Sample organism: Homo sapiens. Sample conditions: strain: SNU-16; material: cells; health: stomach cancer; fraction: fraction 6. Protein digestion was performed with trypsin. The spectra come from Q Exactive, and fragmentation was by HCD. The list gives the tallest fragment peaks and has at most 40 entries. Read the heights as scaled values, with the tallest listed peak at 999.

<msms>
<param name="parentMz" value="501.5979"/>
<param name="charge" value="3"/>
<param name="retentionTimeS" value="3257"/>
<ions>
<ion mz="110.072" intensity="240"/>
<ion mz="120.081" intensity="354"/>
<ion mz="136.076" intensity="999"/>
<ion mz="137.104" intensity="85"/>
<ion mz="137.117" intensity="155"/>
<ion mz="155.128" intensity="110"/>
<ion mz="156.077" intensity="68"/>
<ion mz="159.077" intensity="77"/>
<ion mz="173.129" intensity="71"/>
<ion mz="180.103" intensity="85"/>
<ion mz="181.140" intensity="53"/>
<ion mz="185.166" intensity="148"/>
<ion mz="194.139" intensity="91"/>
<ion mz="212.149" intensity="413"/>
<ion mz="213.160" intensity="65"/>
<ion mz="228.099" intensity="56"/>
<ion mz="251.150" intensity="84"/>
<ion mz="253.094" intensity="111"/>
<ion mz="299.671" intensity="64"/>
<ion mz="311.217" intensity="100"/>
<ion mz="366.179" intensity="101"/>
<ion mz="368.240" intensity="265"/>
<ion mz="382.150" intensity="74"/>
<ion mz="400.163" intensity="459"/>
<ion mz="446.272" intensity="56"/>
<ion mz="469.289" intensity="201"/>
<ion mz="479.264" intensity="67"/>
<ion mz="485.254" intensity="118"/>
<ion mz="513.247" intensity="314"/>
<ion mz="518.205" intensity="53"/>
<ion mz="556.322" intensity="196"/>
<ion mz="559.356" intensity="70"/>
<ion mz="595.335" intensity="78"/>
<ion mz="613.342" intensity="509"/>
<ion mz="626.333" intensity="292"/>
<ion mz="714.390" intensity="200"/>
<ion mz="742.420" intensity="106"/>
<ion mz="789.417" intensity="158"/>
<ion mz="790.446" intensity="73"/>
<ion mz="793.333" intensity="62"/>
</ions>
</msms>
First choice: FDHILYTGSTGVGK[Label:13C(6)15N(2)] (secure)
Modified residues: a heavy SILAC label on K14
Monoisotopic mass: 1501.7656 Da
Precursor mass error: +4.1 ppm
Residues whose order the peaks leave open: F1-H3
Fragment assignments: 155.128 (y1), 212.149 (y2), 311.217 (y3), 368.240 (y4), 469.289 (y5), 556.322 (y6), 613.342 (y7), 714.390 (y8), 400.163 (b3), 513.247 (b4), 626.333 (b5), 137.117 (y1-H2O), 194.139 (y2-H2O), 595.335 (y7-H2O), 382.150 (b3-H2O), 485.254 (a4), 159.077 (int TG), 251.150 (int HI), 253.094 (int DH), 366.179 (int DHI), 479.264 (int DHIL), 110.072 (immonium H), 120.081 (immonium F), 136.076 (immonium Y)